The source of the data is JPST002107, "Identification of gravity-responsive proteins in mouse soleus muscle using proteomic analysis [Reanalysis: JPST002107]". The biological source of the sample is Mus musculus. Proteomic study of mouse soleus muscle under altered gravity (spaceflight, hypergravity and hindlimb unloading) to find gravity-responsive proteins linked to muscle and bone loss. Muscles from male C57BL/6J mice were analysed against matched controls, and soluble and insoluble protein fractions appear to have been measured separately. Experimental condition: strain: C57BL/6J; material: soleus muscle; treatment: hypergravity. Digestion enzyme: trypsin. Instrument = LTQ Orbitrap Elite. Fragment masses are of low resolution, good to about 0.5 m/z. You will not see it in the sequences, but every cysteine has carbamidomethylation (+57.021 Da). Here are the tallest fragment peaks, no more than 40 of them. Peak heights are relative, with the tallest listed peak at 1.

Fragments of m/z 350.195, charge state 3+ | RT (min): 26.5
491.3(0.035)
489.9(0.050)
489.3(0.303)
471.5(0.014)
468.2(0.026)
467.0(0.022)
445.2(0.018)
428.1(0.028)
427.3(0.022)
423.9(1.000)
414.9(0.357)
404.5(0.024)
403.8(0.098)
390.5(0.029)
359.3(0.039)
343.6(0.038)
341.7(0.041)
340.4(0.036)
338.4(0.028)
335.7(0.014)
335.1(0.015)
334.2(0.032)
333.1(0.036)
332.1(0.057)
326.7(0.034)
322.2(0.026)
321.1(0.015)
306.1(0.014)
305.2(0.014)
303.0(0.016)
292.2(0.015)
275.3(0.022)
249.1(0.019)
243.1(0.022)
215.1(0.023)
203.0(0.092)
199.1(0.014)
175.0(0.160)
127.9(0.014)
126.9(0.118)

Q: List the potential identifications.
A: AMEIISEKK (99%)

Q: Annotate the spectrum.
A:
423.9 → y7++
414.9 → y7-H2O++
489.3 → y8++
175.0 → a2+
203.0 → b2+
332.1 → b3+
359.3 → y6++
491.3 → y4+
275.3 → y2+

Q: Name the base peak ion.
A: Ion: y7++. m/z: 423.9. Corresponds to the last 7 residues (EIISEKK), charge 2+.

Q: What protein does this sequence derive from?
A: Nebulin (Neb, A0A571BF58), residues 1946 to 1954.

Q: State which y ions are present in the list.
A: y2, y4, y6, y7 and y8.

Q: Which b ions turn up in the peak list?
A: b2 and b3.